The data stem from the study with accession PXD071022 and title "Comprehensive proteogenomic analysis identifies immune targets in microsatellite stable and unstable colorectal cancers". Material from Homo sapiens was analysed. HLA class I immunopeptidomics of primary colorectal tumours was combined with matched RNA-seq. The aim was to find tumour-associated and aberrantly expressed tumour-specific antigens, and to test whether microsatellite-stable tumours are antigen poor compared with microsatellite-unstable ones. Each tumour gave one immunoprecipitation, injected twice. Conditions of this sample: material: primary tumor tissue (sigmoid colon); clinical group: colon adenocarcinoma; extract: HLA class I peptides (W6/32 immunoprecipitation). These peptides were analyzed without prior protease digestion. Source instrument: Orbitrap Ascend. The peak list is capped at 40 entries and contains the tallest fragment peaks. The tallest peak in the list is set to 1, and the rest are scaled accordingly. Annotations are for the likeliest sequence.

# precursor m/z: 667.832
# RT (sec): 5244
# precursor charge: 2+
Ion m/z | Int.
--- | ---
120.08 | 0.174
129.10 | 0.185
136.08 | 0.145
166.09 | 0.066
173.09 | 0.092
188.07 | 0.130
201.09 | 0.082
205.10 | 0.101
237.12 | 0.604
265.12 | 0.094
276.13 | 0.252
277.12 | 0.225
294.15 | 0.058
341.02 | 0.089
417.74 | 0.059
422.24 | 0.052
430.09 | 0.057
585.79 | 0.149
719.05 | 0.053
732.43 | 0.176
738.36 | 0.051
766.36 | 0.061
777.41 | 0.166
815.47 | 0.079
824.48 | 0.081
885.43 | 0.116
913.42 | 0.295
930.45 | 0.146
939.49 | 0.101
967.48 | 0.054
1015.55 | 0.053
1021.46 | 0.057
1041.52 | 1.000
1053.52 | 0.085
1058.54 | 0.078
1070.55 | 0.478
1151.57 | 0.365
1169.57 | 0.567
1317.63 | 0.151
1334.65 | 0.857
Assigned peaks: y1+ +F (166.09) | y2+ +Q (294.15) | y3+ +K (422.24) | y6+ +RVF (824.48) | y8+ +MD (1070.55) | b2+ +TY (265.12) | b6+ (766.36) | b7+ +F (913.42) | b8+ +K (1041.52) | b9+ +Q (1169.57) | y2-H2O+ (276.13) | y2-NH3+ (277.12) | y8-NH3+ (1053.52) | b9-H2O+ (1151.57) | a2+ (237.12) | a6+ (738.36) | a7+ (885.43) | prec+ (1334.65) | F immonium (120.08) | Y immonium (136.08)
Potential peptides:
* TYMDRVFKQF | 99%
Chemical formula: C62H91N15O16S
Matched intensity: 73%
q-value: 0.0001
Source protein: Phospholipase ABHD3 (ABHD3, Q8WU67)
Protein positions: 388-397
Taxon: Homo sapiens
Order not shown by the fragments: T1-Y2, M3-D4, R5-V6